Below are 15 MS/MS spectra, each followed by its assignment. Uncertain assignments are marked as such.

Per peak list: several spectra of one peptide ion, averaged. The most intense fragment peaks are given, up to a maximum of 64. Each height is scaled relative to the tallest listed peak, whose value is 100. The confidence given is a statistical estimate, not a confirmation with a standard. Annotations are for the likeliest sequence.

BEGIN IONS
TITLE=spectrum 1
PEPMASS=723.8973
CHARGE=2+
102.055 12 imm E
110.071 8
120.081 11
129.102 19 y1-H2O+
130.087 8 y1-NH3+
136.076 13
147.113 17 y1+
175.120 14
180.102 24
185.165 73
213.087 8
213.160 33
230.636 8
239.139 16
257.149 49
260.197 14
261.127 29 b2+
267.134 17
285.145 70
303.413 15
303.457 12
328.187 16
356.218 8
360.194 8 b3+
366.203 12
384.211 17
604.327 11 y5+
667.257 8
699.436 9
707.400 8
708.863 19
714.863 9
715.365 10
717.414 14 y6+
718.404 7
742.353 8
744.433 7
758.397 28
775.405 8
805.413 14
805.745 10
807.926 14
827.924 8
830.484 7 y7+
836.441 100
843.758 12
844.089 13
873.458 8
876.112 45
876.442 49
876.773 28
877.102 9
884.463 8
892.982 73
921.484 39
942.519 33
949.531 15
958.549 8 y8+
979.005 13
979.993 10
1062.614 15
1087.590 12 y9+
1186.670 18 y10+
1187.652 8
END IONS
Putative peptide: L(+15.99)MVEQILTDLQK
Assignment confidence: good
Theoretical neutral mass: 1445.7800 Da
From protein: UDP-glucose 4-epimerase (galE, P09147)
Order not fixed by the main ion series: L1-M2, T8-Q11

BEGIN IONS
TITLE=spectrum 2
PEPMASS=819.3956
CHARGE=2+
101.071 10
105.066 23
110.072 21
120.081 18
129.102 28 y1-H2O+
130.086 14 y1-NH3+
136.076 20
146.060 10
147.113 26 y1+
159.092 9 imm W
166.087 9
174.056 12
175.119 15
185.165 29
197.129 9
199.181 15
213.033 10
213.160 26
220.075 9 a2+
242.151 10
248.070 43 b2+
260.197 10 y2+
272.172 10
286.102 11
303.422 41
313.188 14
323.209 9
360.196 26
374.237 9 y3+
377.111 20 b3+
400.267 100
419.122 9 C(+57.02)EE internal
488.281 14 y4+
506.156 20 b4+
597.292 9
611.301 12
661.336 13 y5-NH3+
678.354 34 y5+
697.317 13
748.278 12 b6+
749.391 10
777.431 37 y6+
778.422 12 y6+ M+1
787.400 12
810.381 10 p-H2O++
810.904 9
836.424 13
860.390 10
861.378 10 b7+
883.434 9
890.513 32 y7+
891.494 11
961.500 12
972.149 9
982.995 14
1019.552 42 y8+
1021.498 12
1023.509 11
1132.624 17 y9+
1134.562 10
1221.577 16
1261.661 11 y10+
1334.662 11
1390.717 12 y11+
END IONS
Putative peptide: SC(+57.02)EELEIVW(+3.99)NNIK
Assignment confidence: firm
Theoretical neutral mass: 1636.7767 Da
From protein: Serine acetyltransferase (cysE, P0A9D4)
Order not fixed by the main ion series: S1-C2

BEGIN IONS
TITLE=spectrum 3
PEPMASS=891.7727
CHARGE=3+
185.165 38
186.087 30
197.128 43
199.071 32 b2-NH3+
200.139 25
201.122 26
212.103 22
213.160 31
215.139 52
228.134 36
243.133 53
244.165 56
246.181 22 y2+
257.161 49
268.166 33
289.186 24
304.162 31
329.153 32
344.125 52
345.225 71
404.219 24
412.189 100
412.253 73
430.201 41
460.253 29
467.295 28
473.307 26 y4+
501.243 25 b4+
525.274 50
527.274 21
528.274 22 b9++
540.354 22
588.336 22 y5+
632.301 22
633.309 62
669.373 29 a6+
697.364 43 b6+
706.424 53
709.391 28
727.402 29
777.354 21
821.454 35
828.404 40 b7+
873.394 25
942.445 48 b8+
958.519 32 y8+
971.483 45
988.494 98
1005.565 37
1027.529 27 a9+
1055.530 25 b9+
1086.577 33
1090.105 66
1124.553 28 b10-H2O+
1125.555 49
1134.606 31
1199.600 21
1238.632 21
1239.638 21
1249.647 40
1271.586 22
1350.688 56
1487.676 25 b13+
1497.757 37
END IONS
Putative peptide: TNREPVMNLSESEVQ(+0.98)EQLDNLVK
Assignment confidence: good
Theoretical neutral mass: 2672.2963 Da
From protein: UPF0502 protein YceH (yceH, P29217)
Order not fixed by the main ion series: T1-E4, P5-V6, S10-E13, V14-Q15, E16-L18, N20-L21, V22-K23

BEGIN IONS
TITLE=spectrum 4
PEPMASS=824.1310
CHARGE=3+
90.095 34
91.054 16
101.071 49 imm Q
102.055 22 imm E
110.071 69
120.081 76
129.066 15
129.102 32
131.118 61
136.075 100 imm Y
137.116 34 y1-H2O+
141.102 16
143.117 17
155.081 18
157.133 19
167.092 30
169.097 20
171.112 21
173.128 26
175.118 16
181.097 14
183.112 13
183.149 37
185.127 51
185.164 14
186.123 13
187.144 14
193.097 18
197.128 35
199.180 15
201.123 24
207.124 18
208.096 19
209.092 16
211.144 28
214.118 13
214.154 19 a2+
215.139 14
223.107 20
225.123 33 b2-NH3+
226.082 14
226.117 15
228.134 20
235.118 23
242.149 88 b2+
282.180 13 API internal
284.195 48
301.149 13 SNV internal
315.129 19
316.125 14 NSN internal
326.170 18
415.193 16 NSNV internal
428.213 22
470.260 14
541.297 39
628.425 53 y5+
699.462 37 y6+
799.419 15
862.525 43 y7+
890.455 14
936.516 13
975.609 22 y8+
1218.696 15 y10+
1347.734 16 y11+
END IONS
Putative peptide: LQINSNVLQIENELYAPIR(+10.01)PK(+8.01)
Assignment confidence: good
Theoretical neutral mass: 2469.3710 Da
From protein: Glutamate--cysteine ligase (gshA, P0A6W9)
Order not fixed by the main ion series: L1-Q2, I3-I10, N12-E13, P17-K21

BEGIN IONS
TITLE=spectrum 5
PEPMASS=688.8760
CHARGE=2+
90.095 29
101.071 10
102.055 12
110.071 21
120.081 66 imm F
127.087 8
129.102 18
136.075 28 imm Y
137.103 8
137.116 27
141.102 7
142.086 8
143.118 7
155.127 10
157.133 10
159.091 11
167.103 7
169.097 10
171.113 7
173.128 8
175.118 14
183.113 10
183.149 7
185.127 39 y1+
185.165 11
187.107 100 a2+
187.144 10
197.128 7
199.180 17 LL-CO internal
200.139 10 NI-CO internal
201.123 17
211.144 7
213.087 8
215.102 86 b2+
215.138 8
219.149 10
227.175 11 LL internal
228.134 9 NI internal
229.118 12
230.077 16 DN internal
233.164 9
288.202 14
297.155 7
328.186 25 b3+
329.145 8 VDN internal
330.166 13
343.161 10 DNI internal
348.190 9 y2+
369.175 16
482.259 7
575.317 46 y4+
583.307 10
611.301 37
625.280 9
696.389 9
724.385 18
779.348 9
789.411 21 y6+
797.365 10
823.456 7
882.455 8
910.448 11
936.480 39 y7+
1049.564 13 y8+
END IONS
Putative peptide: DVLLFVDNIYR(+10.01)
Assignment confidence: firm
Theoretical neutral mass: 1375.7375 Da
From protein: ATP synthase subunit beta (atpD, P0ABB4)
Order not fixed by the main ion series: D1-V2, V6-D7, N8-I9

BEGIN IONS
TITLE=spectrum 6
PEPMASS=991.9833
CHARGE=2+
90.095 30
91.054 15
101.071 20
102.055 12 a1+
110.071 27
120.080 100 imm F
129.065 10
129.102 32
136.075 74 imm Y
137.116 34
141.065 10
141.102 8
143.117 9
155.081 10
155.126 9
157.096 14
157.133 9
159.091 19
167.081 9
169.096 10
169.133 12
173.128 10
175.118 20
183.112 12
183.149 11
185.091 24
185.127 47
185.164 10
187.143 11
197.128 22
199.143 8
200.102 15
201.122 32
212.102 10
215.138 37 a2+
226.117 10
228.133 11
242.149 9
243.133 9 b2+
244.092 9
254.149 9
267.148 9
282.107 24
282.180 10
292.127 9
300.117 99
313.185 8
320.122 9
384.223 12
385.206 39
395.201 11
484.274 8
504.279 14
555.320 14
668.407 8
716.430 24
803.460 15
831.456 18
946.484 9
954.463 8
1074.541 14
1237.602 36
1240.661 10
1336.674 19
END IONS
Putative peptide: EIPSDIVYQ(+0.98)DDLVTAFR(+0.98)
Assignment confidence: speculative
Runners-up: LQSM(+15.99)MAPFSDLVPEVFR, speculative
More than one sequence is compatible with the scan.

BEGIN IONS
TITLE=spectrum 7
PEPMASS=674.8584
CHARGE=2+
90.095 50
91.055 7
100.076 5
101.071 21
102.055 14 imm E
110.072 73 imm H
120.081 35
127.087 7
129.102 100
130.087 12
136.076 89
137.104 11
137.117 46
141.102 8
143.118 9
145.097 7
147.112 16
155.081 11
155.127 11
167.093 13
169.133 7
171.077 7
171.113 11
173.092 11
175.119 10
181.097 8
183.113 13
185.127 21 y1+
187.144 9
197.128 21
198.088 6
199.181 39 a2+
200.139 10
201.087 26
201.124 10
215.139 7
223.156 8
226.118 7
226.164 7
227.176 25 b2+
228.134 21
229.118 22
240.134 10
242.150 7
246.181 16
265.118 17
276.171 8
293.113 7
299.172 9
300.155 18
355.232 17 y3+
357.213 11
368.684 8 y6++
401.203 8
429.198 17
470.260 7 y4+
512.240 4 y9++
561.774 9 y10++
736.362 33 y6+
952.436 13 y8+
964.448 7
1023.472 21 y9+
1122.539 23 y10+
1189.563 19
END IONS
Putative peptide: IIVATDHEDVAR(+10.01)
Assignment confidence: firm
Theoretical neutral mass: 1347.7022 Da
From protein: 3-deoxy-manno-octulosonate cytidylyltransferase (kdsB, P04951)
Order not fixed by the main ion series: T5-D6, H7-E8, V10-A11

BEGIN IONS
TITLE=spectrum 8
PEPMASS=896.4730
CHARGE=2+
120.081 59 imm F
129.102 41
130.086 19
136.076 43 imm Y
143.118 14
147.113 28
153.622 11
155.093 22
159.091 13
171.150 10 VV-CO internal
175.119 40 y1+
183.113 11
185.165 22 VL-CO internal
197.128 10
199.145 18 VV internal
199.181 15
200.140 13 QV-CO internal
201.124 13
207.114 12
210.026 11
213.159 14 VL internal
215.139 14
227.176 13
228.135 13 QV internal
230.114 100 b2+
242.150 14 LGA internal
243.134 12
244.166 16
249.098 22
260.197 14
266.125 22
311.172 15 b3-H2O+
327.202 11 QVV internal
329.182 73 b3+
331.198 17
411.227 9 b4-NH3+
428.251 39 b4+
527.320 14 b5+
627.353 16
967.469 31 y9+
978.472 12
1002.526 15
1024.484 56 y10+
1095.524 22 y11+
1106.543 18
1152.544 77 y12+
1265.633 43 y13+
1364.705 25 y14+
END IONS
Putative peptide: TQVVVLGAGPAGYS(+27.99)AAFR
Assignment confidence: firm
Theoretical neutral mass: 1790.9315 Da
From protein: Dihydrolipoyl dehydrogenase (lpdA, P0A9P0)
Order not fixed by the main ion series: T1-Q2, P10-F17

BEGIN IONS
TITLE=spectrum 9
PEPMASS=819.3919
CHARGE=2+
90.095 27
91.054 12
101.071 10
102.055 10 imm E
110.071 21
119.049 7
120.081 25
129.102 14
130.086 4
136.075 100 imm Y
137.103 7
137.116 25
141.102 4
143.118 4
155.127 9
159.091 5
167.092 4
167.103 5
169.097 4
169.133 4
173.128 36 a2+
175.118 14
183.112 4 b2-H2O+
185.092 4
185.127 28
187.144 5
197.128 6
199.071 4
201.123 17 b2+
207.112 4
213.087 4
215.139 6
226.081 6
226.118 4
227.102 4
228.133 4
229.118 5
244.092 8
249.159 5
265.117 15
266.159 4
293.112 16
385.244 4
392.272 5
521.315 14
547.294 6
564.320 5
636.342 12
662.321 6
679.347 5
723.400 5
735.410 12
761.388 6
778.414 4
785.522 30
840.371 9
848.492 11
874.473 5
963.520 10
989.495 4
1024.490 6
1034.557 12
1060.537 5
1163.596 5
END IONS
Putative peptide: SLY(+43.01)EADLVDEAK(+43.01)R(+43.01)
Assignment confidence: tentative

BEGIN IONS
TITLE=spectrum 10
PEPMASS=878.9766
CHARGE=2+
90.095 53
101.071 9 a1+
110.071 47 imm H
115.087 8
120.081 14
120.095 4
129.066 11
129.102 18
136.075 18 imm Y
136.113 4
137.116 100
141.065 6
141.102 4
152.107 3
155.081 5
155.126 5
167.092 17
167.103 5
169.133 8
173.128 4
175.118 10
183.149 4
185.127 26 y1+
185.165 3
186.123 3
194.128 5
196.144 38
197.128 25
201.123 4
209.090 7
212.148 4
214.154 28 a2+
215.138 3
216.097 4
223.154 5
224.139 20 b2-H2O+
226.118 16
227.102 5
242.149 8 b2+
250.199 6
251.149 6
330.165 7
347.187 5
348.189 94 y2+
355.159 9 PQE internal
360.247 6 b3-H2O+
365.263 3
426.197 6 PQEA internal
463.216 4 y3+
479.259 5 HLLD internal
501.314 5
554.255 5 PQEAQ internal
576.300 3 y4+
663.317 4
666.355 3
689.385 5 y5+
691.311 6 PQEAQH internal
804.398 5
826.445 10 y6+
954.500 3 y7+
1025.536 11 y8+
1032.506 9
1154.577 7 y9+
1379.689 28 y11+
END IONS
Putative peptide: QLK(+8.01)PQEAQHLLDYR(+10.01)
Assignment confidence: firm
Theoretical neutral mass: 1755.9387 Da
From protein: G/U mismatch-specific DNA glycosylase (mug, P0A9H1)
Order not fixed by the main ion series: Q1-L2, P4-Q5

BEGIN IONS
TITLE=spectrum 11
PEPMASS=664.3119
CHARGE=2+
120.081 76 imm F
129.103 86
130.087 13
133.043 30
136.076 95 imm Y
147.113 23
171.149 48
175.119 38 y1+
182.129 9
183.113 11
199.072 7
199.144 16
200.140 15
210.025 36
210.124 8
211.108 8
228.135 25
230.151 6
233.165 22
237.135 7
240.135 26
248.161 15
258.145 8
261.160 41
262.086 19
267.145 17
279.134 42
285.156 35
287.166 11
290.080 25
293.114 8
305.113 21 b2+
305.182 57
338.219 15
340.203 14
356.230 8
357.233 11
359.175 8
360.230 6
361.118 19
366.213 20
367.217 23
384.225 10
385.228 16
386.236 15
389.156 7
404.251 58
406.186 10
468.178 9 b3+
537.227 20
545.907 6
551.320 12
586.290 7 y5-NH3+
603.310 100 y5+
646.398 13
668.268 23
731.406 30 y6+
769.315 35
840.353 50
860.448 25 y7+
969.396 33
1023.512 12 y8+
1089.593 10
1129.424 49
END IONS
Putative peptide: (+27.99)-EFYEKPTTER
Assignment confidence: firm
Theoretical neutral mass: 1326.6092 Da
From protein: Small ribosomal subunit protein bS21 (rpsU, P68679)
Order not fixed by the main ion series: E1-F2, P6-E9

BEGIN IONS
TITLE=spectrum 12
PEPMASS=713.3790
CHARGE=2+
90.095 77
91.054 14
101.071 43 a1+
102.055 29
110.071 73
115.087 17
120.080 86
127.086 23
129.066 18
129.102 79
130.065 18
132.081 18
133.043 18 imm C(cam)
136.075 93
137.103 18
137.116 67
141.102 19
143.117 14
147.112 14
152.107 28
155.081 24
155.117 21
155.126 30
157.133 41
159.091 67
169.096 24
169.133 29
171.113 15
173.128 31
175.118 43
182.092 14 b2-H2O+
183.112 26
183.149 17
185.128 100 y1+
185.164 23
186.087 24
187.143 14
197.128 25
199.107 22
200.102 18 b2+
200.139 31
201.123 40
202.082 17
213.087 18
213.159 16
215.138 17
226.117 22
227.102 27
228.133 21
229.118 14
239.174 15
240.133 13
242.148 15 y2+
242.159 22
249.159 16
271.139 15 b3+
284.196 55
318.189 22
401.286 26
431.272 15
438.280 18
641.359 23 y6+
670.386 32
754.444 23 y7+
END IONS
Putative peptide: QAAC(+57.02)QLIAQVTGR(+10.01)
Assignment confidence: good
Theoretical neutral mass: 1424.7434 Da
From protein: HTH-type transcriptional regulator TreR (treR, P36673)
Order not fixed by the main ion series: Q1-A2, C4-L6, A8-T11

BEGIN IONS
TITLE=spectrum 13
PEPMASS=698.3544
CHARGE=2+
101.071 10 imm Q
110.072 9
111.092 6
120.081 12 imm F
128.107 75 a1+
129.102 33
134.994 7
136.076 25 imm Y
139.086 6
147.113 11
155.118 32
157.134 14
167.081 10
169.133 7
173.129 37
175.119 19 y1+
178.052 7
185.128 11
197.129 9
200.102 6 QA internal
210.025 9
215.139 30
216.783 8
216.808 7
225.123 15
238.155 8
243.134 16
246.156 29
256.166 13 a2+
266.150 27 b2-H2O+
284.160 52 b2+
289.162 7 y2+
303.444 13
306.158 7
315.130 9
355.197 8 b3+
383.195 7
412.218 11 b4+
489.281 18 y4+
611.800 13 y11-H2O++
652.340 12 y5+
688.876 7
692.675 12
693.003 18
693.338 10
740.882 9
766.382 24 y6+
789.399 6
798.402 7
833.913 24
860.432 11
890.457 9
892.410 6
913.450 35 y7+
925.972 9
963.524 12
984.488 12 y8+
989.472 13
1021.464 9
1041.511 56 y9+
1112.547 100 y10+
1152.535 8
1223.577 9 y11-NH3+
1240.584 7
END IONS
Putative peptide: (+42.01)-LQAGAFNYSLNR
Assignment confidence: firm
Theoretical neutral mass: 1394.6943 Da
From protein: Antigen 43 (flu, P39180)
Order not fixed by the main ion series: L1-Q2, S9-L10

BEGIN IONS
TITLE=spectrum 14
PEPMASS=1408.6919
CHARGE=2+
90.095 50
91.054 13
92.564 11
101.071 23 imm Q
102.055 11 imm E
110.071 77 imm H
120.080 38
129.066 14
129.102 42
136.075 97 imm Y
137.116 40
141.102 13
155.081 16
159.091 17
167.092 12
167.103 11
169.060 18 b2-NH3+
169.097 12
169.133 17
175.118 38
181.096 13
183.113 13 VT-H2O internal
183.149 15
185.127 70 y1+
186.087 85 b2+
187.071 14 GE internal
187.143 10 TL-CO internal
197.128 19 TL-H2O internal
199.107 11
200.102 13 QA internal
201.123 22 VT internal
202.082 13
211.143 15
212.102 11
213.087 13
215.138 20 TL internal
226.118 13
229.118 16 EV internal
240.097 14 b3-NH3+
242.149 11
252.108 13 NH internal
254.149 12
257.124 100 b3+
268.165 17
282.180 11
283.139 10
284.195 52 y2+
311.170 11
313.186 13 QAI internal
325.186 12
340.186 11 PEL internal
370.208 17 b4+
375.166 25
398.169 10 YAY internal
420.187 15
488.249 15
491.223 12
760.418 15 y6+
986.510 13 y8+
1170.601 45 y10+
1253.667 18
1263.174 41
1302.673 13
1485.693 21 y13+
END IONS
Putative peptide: GQAIYAYVTLNHGEEPSPELYAEVR(+10.01)
Assignment confidence: good
Theoretical neutral mass: 2815.3692 Da
From protein: Acetyl-coenzyme A synthetase (acs, P27550)
Order not fixed by the main ion series: G1-Q2, Y5-H12, G13-E15, P16-S17, P18-E19, L20-E23

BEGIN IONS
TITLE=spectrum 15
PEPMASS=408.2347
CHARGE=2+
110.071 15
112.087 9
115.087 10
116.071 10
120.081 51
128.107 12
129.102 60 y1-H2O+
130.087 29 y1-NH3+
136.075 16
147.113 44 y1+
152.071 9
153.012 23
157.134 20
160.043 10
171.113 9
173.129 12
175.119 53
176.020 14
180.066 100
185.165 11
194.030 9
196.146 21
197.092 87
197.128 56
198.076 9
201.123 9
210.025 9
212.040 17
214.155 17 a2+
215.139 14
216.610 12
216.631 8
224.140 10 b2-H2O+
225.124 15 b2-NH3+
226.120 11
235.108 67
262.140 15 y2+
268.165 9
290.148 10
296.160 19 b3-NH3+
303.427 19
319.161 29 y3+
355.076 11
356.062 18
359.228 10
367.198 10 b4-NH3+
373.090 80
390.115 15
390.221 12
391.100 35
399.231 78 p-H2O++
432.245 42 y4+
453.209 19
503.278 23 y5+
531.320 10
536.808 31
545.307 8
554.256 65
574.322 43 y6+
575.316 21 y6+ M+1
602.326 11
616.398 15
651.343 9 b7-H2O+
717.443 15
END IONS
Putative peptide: QLAALGDK
Assignment confidence: firm
Theoretical neutral mass: 814.4549 Da
Order not fixed by the main ion series: Q1-L2

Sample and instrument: Source organism: Escherichia coli. Precursors were fragmented using HCD.